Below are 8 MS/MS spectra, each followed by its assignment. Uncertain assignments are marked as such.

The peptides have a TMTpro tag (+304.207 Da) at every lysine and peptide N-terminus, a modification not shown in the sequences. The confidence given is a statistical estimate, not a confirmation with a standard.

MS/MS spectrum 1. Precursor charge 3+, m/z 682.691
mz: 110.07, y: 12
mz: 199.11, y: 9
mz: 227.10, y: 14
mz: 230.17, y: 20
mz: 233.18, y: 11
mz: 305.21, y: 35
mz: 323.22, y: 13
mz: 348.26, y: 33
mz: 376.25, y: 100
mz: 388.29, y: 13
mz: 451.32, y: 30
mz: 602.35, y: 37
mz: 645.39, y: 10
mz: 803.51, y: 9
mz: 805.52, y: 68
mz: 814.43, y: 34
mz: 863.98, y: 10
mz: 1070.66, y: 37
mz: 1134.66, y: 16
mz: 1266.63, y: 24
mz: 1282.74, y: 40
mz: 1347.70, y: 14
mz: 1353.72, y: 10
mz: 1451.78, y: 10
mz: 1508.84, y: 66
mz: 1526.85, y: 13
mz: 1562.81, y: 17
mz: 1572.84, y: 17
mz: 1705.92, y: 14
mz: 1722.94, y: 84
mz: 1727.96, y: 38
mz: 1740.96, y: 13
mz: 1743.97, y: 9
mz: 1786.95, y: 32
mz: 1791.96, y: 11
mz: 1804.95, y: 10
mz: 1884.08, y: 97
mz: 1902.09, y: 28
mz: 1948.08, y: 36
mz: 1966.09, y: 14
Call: APEPDLM[Oxidation]S[Phospho]PTRK
Reliability: highly likely
Calculated mass: 2045.0514 Da; Intensity explained: 34%; Backbone bonds with an ion: 5 of 11; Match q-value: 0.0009; Taxon: Homo sapiens; Observed mass: 2045.051 Da
Annotation: y1 at 451.32, y4 at 805.52, b1 at 376.25, b3 at 602.35, b5 at 814.43, y7-H3PO4 at 1134.66, y11-H3PO4 at 1572.84, a1 at 348.26, tag ion at 305.21

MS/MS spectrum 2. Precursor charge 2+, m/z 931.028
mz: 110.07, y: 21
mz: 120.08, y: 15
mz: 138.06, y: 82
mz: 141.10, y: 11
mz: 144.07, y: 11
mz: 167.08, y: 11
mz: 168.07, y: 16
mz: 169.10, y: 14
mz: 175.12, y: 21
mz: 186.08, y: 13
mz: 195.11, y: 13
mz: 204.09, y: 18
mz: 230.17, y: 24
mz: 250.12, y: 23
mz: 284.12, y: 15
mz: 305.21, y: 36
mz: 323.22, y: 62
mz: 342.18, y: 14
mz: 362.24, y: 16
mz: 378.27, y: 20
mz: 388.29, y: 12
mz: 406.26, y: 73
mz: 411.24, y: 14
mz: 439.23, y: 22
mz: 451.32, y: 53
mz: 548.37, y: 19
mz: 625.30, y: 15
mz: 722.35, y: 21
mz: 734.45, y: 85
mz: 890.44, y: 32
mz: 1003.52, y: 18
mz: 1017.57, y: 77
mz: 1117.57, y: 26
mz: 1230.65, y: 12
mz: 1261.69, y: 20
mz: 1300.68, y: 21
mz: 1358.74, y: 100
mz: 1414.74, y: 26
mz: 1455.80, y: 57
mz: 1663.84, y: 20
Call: TPPPFPGEPWK
Reliability: almost certain
Calculated mass: 1860.0431 Da; Intensity explained: 52%; Backbone bonds with an ion: 6 of 10; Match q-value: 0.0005; Taxon: Homo sapiens; Observed mass: 1860.041 Da
Annotation: y1 at 451.32, y3 at 734.45, y6 at 1017.57, y8 at 1261.69, y9 at 1358.74, y10 at 1455.80, b1 at 406.26, a1 at 378.27, int. PP at 195.11, int. PGE at 284.12, int. PPF at 342.18, int. PPPF at 439.23, int. PPFPGE at 625.30, imm. F at 120.08, tag ion at 305.21

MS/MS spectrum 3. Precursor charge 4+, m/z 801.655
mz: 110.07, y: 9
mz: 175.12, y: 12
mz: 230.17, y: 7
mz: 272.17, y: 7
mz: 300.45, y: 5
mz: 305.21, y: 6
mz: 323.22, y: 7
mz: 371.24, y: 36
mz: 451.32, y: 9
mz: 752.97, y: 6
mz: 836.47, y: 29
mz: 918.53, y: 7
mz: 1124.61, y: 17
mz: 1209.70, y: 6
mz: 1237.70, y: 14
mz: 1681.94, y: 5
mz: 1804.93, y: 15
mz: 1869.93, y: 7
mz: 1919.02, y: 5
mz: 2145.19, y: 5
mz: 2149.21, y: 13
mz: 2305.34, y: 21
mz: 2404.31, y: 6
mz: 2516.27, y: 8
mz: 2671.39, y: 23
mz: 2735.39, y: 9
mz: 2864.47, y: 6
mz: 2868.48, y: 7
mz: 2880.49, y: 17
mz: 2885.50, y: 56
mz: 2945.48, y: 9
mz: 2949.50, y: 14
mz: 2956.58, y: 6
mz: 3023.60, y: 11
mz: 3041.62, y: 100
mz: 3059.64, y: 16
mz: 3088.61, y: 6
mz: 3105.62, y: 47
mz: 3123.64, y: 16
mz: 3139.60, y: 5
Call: ELTNRHS[Phospho]LPFSLPSQM[Oxidation]EPRPDVPR
Reliability: less likely
Other candidates: ELTNRHSLPFSLPS[Phospho]QM[Oxidation]EPRPDVPR (less likely); ELTNRHSLPFS[Phospho]LPSQM[Oxidation]EPRPDVPR (less likely)
Too few site-determining ions to place the modification firmly.
Taxon: Homo sapiens; Observed mass: 3202.591 Da
Annotation, assuming the first: y1 at 175.12, y2 at 272.17, y3 at 371.24, y7 at 836.47, b5 at 918.53, y16-CH4SO at 1804.93, b7-H3PO4 at 1124.61, b8-H3PO4 at 1237.70, b12-H3PO4 at 1681.94, b21-H3PO4 at 2735.39, imm. H at 110.07, tag ion at 305.21

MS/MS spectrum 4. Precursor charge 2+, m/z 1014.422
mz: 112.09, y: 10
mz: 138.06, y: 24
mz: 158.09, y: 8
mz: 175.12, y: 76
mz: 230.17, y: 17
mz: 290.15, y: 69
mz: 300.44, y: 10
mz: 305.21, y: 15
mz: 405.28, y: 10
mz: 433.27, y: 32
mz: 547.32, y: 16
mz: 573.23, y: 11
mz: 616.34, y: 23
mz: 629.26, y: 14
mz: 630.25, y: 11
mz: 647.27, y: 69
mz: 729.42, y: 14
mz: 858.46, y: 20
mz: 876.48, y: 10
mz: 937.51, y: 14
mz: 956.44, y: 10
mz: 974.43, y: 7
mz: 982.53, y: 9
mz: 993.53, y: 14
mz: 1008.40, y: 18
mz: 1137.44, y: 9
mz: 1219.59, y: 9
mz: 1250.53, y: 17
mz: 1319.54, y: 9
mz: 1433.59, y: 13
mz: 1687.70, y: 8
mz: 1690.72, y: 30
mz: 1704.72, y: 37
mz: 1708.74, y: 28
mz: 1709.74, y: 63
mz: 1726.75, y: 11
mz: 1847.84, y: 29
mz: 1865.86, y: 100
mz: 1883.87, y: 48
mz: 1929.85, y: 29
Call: QNS[Phospho]LEYM[Oxidation]DQNDDR
Reliability: almost certain
Calculated mass: 2026.8264 Da; Intensity explained: 45%; Backbone bonds with an ion: 6 of 12; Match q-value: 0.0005; Taxon: Homo sapiens; Observed mass: 2026.829 Da
Annotation: y1 at 175.12, y2 at 290.15, y5 at 647.27, b1 at 433.27, b2 at 547.32, b5 at 956.44, y1-NH3 at 158.09, y5-H2O at 629.26, y5-NH3 at 630.25, y8-CH4SO at 1008.40, y9-CH4SO at 1137.44, y10-CH4SO at 1250.53, b3-H3PO4 at 616.34, b4-H3PO4 at 729.42, b5-H3PO4 at 858.46, a1 at 405.28, imm. R-NH3 at 112.09, tag ion at 305.21

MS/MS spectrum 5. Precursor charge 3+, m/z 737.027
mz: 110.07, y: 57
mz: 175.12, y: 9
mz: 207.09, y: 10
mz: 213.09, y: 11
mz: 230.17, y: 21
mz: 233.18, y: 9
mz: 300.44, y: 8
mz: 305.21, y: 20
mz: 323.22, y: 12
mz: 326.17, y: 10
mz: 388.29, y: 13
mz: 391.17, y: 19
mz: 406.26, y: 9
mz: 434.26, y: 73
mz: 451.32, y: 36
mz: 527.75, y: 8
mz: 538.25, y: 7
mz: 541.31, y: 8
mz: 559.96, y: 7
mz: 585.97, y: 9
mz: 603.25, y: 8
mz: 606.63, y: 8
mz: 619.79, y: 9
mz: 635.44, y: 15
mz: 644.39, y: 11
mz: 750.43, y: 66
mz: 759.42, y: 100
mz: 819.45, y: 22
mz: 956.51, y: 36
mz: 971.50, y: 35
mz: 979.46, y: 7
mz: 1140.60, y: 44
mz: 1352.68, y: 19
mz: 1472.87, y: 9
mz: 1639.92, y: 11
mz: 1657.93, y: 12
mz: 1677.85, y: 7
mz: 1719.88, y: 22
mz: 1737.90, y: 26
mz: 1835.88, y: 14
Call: EPLDPDPSHS[Phospho]PSDK
Reliability: almost certain
Calculated mass: 2208.0597 Da; Intensity explained: 69%; Backbone bonds with an ion: 7 of 13; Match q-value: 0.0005; Taxon: Homo sapiens; Observed mass: 2208.059 Da
Annotation: y1 at 451.32, y4 at 750.43, y6^2 at 527.75, y8^2 at 619.79, b1 at 434.26, b3 at 644.39, b4 at 759.42, b6 at 971.50, y5-H3PO4 at 819.45, y6-H3PO4 at 956.51, y8-H3PO4 at 1140.60, y10-H3PO4 at 1352.68, y13-H3PO4 at 1677.85, a1 at 406.26, int. DP at 213.09, int. PLD at 326.17, int. PLDPD at 538.25, imm. H at 110.07, tag ion at 305.21

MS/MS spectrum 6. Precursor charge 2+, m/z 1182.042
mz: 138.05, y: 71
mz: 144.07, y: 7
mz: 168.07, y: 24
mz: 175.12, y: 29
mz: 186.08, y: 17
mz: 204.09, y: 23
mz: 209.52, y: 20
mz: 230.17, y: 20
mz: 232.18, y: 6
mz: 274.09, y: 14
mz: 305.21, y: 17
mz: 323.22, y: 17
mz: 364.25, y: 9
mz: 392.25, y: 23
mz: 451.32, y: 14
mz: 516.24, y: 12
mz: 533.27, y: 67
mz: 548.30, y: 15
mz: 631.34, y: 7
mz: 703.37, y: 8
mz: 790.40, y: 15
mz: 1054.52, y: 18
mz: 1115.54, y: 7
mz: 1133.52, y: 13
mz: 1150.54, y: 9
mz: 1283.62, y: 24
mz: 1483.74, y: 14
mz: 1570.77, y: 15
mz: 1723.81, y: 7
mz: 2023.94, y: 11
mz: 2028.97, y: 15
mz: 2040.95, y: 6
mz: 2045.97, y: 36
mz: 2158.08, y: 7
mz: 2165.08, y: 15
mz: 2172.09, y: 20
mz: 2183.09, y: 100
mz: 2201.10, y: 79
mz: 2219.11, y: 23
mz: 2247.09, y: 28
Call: SSS[Phospho]M[Oxidation]SSLTGAYTSGIPSSSR
Reliability: more likely than not
Other candidates: SS[Phospho]SM[Oxidation]SSLTGAYTSGIPSSSR (less likely)
Too few site-determining ions to place the modification firmly.
Taxon: Homo sapiens; Observed mass: 2362.069 Da
Annotation, assuming the first: y1 at 175.12, y5 at 533.27, y7 at 703.37, y8 at 790.40, y10 at 1054.52, y13 at 1283.62, y15 at 1483.74, y16 at 1570.77, b1 at 392.25, y5-NH3 at 516.24, b3-H3PO4 at 548.30, a1 at 364.25, tag ion at 305.21

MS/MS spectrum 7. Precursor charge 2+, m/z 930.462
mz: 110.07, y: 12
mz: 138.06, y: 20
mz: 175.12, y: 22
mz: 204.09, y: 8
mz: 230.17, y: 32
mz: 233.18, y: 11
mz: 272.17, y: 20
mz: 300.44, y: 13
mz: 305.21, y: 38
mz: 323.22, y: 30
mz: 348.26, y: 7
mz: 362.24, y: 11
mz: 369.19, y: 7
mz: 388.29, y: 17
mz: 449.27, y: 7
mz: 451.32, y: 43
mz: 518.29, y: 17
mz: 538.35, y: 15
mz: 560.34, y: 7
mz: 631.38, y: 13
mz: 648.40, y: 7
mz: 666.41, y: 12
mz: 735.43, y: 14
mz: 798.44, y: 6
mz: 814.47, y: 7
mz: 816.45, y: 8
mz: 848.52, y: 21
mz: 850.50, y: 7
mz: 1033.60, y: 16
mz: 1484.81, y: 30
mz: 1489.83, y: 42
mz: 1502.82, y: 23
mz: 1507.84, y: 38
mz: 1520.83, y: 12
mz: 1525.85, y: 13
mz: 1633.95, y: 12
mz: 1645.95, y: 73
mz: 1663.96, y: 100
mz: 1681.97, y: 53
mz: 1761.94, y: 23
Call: GSS[Phospho]LGQIS[Phospho]GASK
Reliability: almost certain
Calculated mass: 1858.9088 Da; Intensity explained: 26%; Backbone bonds with an ion: 5 of 11; Taxon: Homo sapiens; Observed mass: 1858.909 Da
Annotation: y1 at 451.32, y2 at 538.35, y4 at 666.41, b1 at 362.24, b2 at 449.27, y4-H2O at 648.40, y5-H3PO4 at 735.43, y6-H3PO4 at 848.52, y8-H3PO4 at 1033.60, b3-H3PO4 at 518.29, b4-H3PO4 at 631.38, b6-H3PO4 at 816.45, tag ion at 305.21

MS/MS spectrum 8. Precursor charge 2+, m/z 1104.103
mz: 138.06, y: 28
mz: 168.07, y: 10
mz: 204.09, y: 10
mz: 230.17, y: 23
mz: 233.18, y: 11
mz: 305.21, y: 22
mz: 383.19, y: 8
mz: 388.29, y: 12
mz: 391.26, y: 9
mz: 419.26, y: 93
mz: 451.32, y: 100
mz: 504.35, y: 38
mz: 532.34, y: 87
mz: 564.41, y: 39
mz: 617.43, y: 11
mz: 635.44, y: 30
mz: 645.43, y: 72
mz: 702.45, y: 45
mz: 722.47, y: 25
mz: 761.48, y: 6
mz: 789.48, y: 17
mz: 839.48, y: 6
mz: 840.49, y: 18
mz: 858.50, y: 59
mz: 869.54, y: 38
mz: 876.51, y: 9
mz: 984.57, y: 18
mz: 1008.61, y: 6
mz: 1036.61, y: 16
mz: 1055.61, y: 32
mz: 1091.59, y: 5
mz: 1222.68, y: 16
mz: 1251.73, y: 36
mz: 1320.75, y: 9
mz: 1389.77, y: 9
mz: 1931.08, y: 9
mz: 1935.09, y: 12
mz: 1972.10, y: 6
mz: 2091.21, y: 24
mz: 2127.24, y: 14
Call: NIIGSS[Phospho]PVADFSAIK
Reliability: almost certain
Calculated mass: 2206.1896 Da; Intensity explained: 77%; Backbone bonds with an ion: 13 of 14; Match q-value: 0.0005; Taxon: Homo sapiens; Observed mass: 2206.191 Da
Annotation: y1 at 451.32, y2 at 564.41, y3 at 635.44, y4 at 722.47, y5 at 869.54, y6 at 984.57, y7 at 1055.61, y9 at 1251.73, b1 at 419.26, b2 at 532.34, b3 at 645.43, b4 at 702.45, b5 at 789.48, y10-H3PO4 at 1320.75, b6-H3PO4 at 858.50, a1 at 391.26, a2 at 504.35, a3 at 617.43, a5 at 761.48, int. PVAD at 383.19, tag ion at 305.21

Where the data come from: Source organism: Homo sapiens. The study looks for molecular signatures of myocardial recovery after left ventricular assist device (LVAD) support in heart failure. Paired pre- and post-LVAD left ventricular samples from responders and non-responders, plus non-failing control hearts, were profiled by TMTpro quantitative proteomics and phosphoproteomics. Digest: trypsin. Measurements were performed with Q Exactive HF-X as the instrument. Charge deconvolution was applied to those fragments whose charge was readable.